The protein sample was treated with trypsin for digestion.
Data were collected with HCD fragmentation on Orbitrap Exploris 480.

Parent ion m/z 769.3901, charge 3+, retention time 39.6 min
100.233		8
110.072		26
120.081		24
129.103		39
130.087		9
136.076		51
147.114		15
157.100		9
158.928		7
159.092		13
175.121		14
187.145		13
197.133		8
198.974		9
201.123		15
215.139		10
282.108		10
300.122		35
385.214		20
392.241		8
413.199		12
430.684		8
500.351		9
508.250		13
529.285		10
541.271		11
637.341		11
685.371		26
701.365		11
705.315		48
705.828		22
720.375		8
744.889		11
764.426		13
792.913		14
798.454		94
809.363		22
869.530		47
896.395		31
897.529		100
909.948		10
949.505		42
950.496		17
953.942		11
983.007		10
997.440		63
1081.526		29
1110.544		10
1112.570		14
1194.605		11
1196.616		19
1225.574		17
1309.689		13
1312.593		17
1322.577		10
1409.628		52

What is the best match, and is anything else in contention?
1. SRLEAAGLVPSDITSWDDFAR (confident)

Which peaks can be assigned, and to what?
y1: 175.121
y4: 508.250
y6: 809.363
y7: 896.395
y8: 997.440
y9: 1110.544
y10: 1225.574
y11: 1312.593
y12: 1409.628
y12^2: 705.315
b7: 685.371
b8: 798.454
b9: 897.529
b12: 1196.616
b13: 1309.689
a9: 869.530
internal IT-CO: 187.145
internal IT: 215.139
internal PSD-H2O: 282.108
internal PSD: 300.122
imm(F): 120.081
imm(W): 159.092

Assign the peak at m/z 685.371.
The peak at m/z 685.371 is assigned to b7, which represents the first 7 residues (SRLEAAG), charge 1+.

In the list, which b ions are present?
b7, b8, b9, b12 and b13.

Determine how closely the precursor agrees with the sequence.
m/z (calc) = 769.3852; error = +6.3 ppm.

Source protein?
Phenylacetate--CoA ligase (C3Y92_15980, A0A4P6HPG1, Solidesulfovibrio carbinolicus), residues 46 to 66.